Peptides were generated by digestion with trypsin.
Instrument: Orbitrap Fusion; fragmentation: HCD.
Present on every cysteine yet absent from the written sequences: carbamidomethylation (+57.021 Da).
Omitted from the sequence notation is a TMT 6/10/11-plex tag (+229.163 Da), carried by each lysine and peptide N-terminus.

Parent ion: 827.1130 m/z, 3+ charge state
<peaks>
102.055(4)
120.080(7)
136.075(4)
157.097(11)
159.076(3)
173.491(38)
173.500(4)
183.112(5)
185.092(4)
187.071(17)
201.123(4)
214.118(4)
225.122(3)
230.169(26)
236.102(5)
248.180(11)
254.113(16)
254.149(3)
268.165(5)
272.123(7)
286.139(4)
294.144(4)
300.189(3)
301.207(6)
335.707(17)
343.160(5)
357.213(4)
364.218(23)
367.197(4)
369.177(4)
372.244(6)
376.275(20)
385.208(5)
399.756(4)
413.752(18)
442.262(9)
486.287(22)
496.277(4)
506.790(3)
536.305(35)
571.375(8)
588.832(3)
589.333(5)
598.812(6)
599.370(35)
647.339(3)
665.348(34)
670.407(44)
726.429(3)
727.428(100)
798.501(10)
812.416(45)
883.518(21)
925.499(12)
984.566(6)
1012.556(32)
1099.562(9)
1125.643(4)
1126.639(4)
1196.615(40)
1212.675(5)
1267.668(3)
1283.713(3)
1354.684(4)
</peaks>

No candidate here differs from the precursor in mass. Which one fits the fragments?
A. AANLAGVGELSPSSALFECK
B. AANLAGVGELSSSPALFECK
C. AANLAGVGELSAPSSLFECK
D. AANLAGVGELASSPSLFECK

The answer is C, AANLAGVGELSAPSSLFECK.

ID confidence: 99%
Matched peaks: 102.06 (Imm-E) | 120.08 (Imm-F) | 157.10 (int. GV) | 159.08 (int. SA) | 183.11 (int. LS-H2O) | 185.09 (int. PS) | 187.07 (int. GE) | 201.12 (int. LS) | 214.12 (int. GVG) | 230.17 (intact tag) | 254.11 (int. PSS-H2O) | 272.12 (int. PSS) | 286.14 (int. VGE) | 301.21 (b(1)) | 343.16 (int. GVGE) | 372.24 (b(2)) | 376.28 (y(1)) | 385.21 (int. PSSL) | 486.29 (b(3)) | 536.31 (y(2)) | 571.38 (a(4)) | 598.81 (y(8)++) | 599.37 (b(4)) | 647.34 (y(3)-H2O) | 665.35 (y(3)) | 670.41 (b(5)) | 727.43 (b(6)) | 812.42 (y(4)) | 883.52 (b(8)) | 925.50 (y(5)) | 984.57 (a(9)) | 1012.56 (b(9)) | 1099.56 (y(7)) | 1125.64 (b(10)) | 1126.64 (b(10) isotope) | 1196.62 (y(8)) | 1212.68 (b(11)) | 1283.71 (b(12)) | 1354.68 (y(10))